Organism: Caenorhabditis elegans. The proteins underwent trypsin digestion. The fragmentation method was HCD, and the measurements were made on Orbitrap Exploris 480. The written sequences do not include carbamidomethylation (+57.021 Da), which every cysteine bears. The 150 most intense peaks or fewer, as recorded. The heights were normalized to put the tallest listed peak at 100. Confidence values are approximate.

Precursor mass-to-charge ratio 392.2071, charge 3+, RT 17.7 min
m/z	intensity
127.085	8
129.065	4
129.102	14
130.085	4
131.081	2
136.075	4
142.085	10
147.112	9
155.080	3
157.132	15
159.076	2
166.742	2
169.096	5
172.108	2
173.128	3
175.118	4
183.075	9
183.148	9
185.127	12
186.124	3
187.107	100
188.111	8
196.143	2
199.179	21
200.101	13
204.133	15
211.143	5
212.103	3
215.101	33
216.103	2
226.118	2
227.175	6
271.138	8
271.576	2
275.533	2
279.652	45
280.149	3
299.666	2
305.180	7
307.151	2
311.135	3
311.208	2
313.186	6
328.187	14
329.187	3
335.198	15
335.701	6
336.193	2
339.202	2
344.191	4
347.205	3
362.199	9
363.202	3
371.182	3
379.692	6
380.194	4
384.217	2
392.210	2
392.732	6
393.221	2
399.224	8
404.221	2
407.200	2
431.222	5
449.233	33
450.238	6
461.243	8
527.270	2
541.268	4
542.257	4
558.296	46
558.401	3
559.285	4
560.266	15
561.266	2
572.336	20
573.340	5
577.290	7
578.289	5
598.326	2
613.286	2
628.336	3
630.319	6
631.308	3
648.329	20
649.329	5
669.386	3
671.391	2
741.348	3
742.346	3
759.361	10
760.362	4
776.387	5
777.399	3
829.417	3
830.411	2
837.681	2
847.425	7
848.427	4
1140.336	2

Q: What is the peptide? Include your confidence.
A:
1. DVIAQAQSGTGK, probability 99%

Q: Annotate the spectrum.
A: [(129.102, "y1-H2O+"), (130.085, "y1-NH3+"), (131.081, "int GT-CO"), (147.112, "y1+"), (157.132, "int IA-CO"), (159.076, "int GT"), (172.108, "int AQ-CO"), (185.127, "int IA"), (186.124, "y2-H2O+"), (187.107, "a2+"), (188.111, "a2+ iso1"), (200.101, "int AQ"), (204.133, "y2+"), (215.101, "b2+"), (216.103, "b2+ iso1"), (271.138, "int AQA"), (305.180, "y3+"), (313.186, "int IAQ"), (328.187, "b3+"), (329.187, "b3+ iso1"), (344.191, "y4-H2O+"), (362.199, "y4+"), (363.202, "y4+ iso1"), (379.692, "y8-H2O++"), (380.194, "y8-H2O++ iso1"), (399.224, "b4+"), (431.222, "y5-H2O+"), (449.233, "y5+"), (450.238, "y5+ iso1"), (559.285, "y6-H2O+"), (560.266, "y6-NH3+"), (561.266, "y6-NH3+ iso1"), (577.290, "y6+"), (578.289, "y6+ iso1"), (630.319, "y7-H2O+"), (631.308, "y7-NH3+"), (648.329, "y7+"), (649.329, "y7+ iso1"), (759.361, "y8-NH3+"), (760.362, "y8-NH3+ iso1"), (776.387, "y8+"), (829.417, "y9-H2O+"), (847.425, "y9+"), (848.427, "y9+ iso1")]

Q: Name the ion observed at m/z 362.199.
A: It is y4+ at m/z 362.199: the last 4 residues (GTGK), charge 1+.

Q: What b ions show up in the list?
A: b2, b3 and b4.